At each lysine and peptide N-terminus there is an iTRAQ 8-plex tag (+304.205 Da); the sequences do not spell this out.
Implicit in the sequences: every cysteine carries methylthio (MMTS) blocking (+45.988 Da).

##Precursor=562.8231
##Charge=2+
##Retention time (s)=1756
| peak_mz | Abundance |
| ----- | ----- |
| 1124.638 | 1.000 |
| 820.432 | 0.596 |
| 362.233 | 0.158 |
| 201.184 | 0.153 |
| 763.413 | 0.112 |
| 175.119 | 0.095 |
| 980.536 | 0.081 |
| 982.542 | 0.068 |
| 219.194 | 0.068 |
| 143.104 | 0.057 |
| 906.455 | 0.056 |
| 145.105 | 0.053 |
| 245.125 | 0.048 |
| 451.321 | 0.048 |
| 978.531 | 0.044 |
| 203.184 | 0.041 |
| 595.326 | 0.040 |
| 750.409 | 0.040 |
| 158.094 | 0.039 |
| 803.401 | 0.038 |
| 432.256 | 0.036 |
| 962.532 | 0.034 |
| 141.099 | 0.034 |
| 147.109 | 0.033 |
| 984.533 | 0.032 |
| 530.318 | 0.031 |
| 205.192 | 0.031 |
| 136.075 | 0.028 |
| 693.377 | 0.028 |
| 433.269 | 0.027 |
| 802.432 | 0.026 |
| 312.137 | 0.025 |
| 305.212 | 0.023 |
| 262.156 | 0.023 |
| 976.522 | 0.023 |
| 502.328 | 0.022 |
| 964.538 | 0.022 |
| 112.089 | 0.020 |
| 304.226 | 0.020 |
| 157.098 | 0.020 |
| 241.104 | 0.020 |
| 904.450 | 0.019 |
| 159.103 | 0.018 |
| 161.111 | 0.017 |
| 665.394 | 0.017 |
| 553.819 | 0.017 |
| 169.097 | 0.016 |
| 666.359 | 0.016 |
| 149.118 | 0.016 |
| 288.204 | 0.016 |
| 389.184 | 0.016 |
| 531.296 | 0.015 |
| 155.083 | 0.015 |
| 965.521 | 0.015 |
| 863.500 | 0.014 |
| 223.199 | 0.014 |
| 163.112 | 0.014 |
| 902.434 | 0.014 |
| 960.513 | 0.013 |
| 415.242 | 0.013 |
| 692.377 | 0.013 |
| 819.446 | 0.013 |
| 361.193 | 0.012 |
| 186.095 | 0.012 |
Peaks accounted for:
precursor: 1124.638
b1: 362.233
y7: 763.413
y1: 175.119
y2-NH3: 245.125
y5: 595.326
b5: 750.409
y1-NH3: 158.094
y4: 432.256
b3: 530.318
Y immonium: 136.075
b4: 693.377
intact tag: 305.212
y2: 262.156
a3: 502.328
a4: 665.394
precursor-H2O^2: 553.819
y6: 666.359
int. PAYG: 389.184
b6: 863.500
Possible identities: {"GPAYGLSR": "almost certain, 99%"}
Mass error: +2.1 ppm | Matched intensity: 48% | Cleavages seen: 7 of 7 | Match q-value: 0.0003 | Protein's organism: Homo sapiens

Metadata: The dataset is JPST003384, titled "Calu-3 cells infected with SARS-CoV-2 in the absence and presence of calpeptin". Sample origin: Homo sapiens. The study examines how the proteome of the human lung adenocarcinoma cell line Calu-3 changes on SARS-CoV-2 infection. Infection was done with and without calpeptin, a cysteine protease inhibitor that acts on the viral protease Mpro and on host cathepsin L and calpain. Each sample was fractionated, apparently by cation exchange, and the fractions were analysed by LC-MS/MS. The sample: strain: Calu-3; material: cells. Enzyme: trypsin. Acquisition instrument: TripleTOF 5600.